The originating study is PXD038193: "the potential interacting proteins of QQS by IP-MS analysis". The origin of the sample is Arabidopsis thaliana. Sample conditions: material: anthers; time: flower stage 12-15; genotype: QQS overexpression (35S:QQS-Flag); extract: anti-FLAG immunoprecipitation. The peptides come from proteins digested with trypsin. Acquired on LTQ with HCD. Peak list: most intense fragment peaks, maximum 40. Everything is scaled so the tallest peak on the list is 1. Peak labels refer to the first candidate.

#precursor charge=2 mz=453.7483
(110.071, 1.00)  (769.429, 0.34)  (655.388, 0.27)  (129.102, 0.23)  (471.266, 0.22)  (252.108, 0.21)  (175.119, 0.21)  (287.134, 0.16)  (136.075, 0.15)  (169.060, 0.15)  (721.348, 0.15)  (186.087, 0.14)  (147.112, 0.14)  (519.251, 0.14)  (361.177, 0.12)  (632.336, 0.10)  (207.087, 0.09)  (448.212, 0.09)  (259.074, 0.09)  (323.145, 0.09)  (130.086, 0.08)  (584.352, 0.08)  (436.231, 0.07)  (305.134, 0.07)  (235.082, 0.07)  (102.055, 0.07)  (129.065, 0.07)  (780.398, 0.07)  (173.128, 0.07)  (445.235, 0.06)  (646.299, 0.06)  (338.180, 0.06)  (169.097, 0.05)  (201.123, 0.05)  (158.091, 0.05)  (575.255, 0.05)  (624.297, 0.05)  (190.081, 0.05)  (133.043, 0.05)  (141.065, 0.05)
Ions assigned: H immonium = 110.07, y7 = 769.43, y6 = 655.39, y4 = 471.27, b2 = 252.11, y1 = 175.12, NA internal = 186.09, b3 = 323.15, y5 = 584.35, b4 = 436.23, b3-H2O = 305.13, b2-NH3 = 235.08, precursor-NH3++ = 445.24, PA internal = 169.10, y1-NH3 = 158.09
Best candidate: HNALPAQR
Conf.: firm, 99%
Modifications: none | Elemental formula: C38H63N15O11 | Calculated mass: 905.4831 Da | Mass error: -1.2 ppm | Intensity explained: 55% | Cleavages seen: 5 of 7 | Observed mass: 905.482 Da